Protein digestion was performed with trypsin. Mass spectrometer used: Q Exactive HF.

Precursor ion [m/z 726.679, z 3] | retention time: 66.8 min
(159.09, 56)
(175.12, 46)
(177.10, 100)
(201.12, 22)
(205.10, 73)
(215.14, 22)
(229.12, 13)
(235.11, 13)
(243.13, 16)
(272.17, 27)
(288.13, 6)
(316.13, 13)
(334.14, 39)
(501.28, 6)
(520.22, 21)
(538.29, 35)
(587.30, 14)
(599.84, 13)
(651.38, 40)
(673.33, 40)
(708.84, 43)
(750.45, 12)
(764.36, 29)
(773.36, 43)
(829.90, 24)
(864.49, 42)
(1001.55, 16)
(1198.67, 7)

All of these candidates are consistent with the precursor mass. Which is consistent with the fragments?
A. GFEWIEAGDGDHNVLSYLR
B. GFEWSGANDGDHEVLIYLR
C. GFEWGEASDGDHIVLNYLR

It is A, GFEWIEAGDGDHNVLSYLR.

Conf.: 0.99
Annotated peaks:
175.12: y1
538.29: y4
651.38: y5
750.45: y6
864.49: y7
1001.55: y8
501.28: y8(2+)
587.30: y10(2+)
673.33: y12(2+)
708.84: y13(2+)
773.36: y14(2+)
829.90: y15(2+)
205.10: b2
334.14: b3
520.22: b4
764.36: y14-18(2+)
316.13: b3-18
177.10: a2
201.12: int. LS
215.14: int. IE-28
243.13: int. IE
159.09: W immonium